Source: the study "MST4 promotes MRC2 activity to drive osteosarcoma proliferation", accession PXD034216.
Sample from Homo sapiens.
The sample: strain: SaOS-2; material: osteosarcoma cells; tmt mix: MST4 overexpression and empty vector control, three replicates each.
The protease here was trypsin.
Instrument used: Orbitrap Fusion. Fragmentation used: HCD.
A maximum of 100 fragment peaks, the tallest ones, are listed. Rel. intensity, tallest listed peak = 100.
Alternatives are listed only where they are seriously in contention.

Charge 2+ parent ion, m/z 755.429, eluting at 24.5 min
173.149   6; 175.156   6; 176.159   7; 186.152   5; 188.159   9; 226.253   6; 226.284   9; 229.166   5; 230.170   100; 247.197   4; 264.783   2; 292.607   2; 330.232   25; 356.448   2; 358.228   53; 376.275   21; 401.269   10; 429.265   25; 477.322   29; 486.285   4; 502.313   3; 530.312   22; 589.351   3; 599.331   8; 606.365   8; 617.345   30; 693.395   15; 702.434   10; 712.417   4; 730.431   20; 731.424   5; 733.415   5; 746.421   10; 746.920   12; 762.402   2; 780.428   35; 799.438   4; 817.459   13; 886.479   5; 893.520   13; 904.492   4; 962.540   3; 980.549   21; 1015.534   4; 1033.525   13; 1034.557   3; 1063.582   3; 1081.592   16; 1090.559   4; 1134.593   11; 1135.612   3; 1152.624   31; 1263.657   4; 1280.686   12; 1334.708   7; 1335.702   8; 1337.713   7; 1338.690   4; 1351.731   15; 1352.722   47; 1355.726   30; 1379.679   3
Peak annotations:
y1 376.28
y2 477.32
y3 606.37
y4 693.40
y5 780.43
y6 893.52
y7 980.55
y8 1081.59
y9 1152.62
b1 358.23
b2 429.27
b3 530.31
b4 617.35
b5 730.43
b6 817.46
b7 904.49
b8 1033.53
y7-H2O 962.54
y8-H2O 1063.58
y9-NH3 1135.61
b4-H2O 599.33
b5-H2O 712.42
b7-H2O 886.48
a1 330.23
a2 401.27
a3 502.31
a4 589.35
a5 702.43
prec-H2O²⁺ 746.42
prec-NH3²⁺ 746.92
tag ion 230.17
Call: (tmt)-QATSISSETK(tmt) (prob. 99%)
PTMs: a TMT 6/10/11-plex tag on the N-terminus and a TMT 6/10/11-plex tag on K10 | Formula: C58[13C]8H114N14[15N]2O23 | Backbone bonds with an ion: 9 of 9 | Protein: DNA mismatch repair protein Msh6 (MSH6, P52701) | Residues: 325-334 | Taxon: Homo sapiens